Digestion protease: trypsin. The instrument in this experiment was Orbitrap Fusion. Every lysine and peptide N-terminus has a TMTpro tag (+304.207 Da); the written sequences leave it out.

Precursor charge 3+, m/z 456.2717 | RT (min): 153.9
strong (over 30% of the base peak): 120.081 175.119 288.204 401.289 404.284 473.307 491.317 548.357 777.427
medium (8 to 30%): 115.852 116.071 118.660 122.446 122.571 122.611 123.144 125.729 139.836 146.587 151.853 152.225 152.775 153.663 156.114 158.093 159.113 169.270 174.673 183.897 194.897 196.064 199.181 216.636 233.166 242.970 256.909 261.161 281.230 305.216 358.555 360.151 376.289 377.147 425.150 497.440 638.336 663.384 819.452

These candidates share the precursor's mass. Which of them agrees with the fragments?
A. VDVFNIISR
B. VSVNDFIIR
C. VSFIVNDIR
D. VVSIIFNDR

The answer is VSVNDFIIR, option B. Counting the matched b and y ions gives 2 for A, 9 for B, 4 for C and 3 for D.

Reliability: secure
Fragment ions:
175.119 → y1
288.204 → y2
401.289 → y3
548.357 → y4
663.384 → y5
777.427 → y6
404.284 → b1
491.317 → b2
819.452 → b5
158.093 → y1-NH3
473.307 → b2-H2O
376.289 → a1
233.166 → int. FI-CO
261.161 → int. FI
377.147 → int. NDF
120.081 → F immonium
305.216 → intact tag